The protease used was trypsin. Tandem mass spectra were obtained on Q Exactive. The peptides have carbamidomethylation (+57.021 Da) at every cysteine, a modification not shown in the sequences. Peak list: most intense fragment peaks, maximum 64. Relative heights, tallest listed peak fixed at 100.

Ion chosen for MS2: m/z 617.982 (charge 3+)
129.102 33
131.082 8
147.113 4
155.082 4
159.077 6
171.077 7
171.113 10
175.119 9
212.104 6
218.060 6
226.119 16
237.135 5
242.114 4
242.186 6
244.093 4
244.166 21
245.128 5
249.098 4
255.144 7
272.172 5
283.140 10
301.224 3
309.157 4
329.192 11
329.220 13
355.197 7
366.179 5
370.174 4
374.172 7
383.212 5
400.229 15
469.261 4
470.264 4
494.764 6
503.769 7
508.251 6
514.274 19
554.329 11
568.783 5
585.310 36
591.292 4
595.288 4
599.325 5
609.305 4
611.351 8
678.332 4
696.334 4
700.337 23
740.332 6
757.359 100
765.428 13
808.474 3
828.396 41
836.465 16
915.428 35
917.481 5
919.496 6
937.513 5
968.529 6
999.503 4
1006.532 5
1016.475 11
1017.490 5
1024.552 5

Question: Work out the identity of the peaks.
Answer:
175.12,y_1
272.17,y_2
329.19,y_3
400.23,y_4
514.27,y_5
585.31,y_6
700.34,y_7
757.36,y_8
828.40,y_9
915.43,y_10
1016.48,y_11
242.19,b_2
329.22,b_3
554.33,b_5
611.35,b_6
765.43,b_8
383.21,b_8²⁺
836.47,b_9
937.51,b_10
469.26,b_10²⁺
1024.55,b_11
255.14,y_2-NH3
740.33,y_8-NH3
370.17,y_8-H2O²⁺
919.50,b_10-H2O
1006.53,b_11-H2O
503.77,b_11-H2O²⁺
301.22,a_3
131.08,internal SA-CO
155.08,internal GP
159.08,internal SA
212.10,internal GPG
226.12,internal PQ
244.09,internal AGD
283.14,internal PQG
508.25,internal PQGPGA

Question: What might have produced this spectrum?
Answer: KISPQGPGATSAGDANAGPR (almost certain)

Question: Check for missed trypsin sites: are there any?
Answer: 1, located after K1.

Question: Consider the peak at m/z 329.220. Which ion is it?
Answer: The peak at m/z 329.220 comes from b_3, that is, the first 3 residues (KIS), charge 1+.

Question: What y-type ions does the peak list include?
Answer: y1, y2, y3, y4, y5, y6, y7, y8, y9, y10 and y11.